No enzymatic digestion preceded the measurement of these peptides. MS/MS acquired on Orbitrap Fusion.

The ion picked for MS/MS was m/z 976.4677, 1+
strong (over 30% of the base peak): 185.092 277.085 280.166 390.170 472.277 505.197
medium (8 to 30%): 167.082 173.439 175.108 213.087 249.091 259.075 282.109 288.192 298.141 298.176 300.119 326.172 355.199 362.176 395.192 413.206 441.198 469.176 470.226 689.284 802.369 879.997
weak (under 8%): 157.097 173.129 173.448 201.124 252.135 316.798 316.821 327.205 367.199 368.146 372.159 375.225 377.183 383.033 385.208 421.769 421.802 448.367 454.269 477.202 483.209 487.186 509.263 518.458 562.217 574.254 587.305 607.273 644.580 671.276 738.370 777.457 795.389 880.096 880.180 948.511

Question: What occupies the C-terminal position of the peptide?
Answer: That is valine (V).

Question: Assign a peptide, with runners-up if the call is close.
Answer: M(+15.99)EIDPSLGV
Certainty: 0.99

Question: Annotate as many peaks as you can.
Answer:
472.277  y5
390.170  b3
505.197  b4
277.085  b2
185.092  internal PS
280.166  internal PSL-H2O
298.176  internal PSL
441.198  b4-CH4SO
282.109  internal DPS-H2O
288.192  y3
300.119  internal DPS
249.091  a2
167.082  internal PS-H2O
326.172  b3-CH4SO
213.087  b2-CH4SO
689.284  b6
355.199  internal PSLG
802.369  b7
175.108  y2
362.176  a3
413.206  internal IDPS
671.276  b6-H2O
487.186  b4-H2O
738.370  b7-CH4SO
454.269  y5-H2O
375.225  y4
201.124  internal SL
795.389  b8-CH4SO
587.305  y6
173.129  internal SL-CO
157.097  y2-H2O
477.202  a4